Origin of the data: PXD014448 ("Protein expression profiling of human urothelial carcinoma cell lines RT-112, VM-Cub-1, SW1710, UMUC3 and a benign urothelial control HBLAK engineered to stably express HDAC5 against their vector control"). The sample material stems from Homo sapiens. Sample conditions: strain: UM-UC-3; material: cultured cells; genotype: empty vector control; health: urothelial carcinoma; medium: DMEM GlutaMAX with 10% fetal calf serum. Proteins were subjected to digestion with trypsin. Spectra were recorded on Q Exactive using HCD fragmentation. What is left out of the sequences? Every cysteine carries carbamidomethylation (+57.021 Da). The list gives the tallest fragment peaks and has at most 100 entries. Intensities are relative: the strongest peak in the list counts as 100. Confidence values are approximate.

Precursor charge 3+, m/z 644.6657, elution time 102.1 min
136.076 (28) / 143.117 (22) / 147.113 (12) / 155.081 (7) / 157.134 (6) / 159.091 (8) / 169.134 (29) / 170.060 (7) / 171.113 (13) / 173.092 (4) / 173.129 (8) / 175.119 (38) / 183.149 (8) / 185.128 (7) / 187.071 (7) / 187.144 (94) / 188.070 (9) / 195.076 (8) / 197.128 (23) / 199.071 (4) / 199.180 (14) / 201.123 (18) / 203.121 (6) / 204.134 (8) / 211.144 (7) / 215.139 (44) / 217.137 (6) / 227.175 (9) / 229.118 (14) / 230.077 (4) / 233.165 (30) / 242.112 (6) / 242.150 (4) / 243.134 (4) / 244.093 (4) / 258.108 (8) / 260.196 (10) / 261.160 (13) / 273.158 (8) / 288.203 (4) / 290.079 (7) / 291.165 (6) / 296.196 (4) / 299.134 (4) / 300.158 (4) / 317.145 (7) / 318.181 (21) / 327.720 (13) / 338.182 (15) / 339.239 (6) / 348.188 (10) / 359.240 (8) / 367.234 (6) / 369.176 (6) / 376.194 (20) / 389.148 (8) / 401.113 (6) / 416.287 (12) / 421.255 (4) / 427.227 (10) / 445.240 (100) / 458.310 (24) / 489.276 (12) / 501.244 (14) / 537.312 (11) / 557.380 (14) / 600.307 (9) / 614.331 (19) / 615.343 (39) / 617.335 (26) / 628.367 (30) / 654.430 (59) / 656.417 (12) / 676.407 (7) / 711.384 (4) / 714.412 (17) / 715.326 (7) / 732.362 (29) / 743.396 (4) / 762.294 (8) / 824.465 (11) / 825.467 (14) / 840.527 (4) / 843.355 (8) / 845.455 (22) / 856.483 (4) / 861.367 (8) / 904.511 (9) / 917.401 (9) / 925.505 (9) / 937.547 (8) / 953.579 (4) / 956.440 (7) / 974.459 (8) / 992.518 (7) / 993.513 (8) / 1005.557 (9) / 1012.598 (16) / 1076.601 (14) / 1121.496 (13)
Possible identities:
  TIEECEVILMVGLPGSGK | very strong, 99%
Explained intensity: 33%
Bonds covered: 12 of 17
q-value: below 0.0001
Protein match: Heterogeneous nuclear ribonucleoprotein U-like protein 2 (HNRNPUL2, Q1KMD3)
Stretches of unproven order: T1-I2, E3-E6, G12-L13
Marked peaks: y1 147.11, y2 204.13, y3 291.17, y4 348.19, y5 445.24, y7 615.34, y8 714.41, y9 845.46, b2 215.14, b6 762.29, b7 861.37, b8 974.46, y3-H2O 273.16, y5-H2O 427.23, b2-H2O 197.13, b7-H2O 843.36, b8-H2O 956.44, a2 187.14, int(PGS) 242.11, int(PGSG) 299.13, int(VGLP) 367.23, int(CEV) 389.15
Further peaks fit a co-eluting peptide: TVHYLPILFIDQLSNR, charge 3, m/z 643.69; its peaks: y1 175.12, b2 201.12, b3 338.18, y3 376.19, y4 489.28, b4 501.24, b5 614.33, y5 617.34, b6 711.38, y6 732.36, b7 824.47, b8 937.55, y8 992.52